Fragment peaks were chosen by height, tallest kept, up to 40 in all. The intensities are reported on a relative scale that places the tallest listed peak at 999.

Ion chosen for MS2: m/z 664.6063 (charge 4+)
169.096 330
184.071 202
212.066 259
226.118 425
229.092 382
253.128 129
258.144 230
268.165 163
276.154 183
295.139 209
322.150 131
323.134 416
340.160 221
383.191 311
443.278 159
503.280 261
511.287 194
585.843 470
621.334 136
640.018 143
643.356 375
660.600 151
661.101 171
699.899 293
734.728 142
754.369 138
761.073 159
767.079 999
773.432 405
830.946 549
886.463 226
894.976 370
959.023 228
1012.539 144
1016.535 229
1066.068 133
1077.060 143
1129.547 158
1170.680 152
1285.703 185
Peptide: NNKPAVDKQDFLDAVDRIIGGLEK
Match probability: 99%
Mods: none | Formula: C116H191N33O38 | Theoretical neutral mass: 2654.4028 Da | Share of listed intensity explained: 74% | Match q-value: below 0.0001 | Protein match: ATP-dependent zinc metalloprotease FtsH (ftsH, A5FGN4) | Protein positions: 416-439 | Taxon: Flavobacterium johnsoniae | Order not shown by the fragments: A14-D16, R17-I19, G20-L22, E23-K24
Identified fragments:
mz,ion
169.096,int. PA
212.066,b(2)-NH3
229.092,b(2)
258.144,y(2)-H2O
268.165,int. PAV
276.154,y(2)
340.160,b(3)-NH3
383.191,int. PAVD
443.278,y(8)(2+)
503.280,y(5)
511.287,int. PAVDK
585.843,y(11)(2+)
643.356,y(12)(2+)
699.899,y(13)(2+)
734.728,y(20)(3+)
767.079,y(21)(3+)
773.432,y(14)(2+)
830.946,y(15)(2+)
886.463,y(16)-NH3(2+)
894.976,y(16)(2+)
959.023,y(17)(2+)
1016.535,y(18)(2+)
1066.068,y(19)(2+)
1077.060,b(19)(2+)
1170.680,y(11)
1285.703,y(12)

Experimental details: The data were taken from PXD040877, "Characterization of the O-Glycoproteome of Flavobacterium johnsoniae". The sample comes from Flavobacterium johnsoniae UW101. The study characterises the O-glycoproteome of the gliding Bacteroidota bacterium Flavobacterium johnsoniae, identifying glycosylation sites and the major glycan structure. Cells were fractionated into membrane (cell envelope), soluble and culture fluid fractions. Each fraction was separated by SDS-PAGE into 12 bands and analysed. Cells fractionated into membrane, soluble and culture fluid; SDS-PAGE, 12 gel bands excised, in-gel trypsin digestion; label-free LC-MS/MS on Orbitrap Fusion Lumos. Sample conditions: strain: UW101; extract: SDS-PAGE gel bands, trypsin digest. Digestion: trypsin. Source instrument: Orbitrap Fusion Lumos.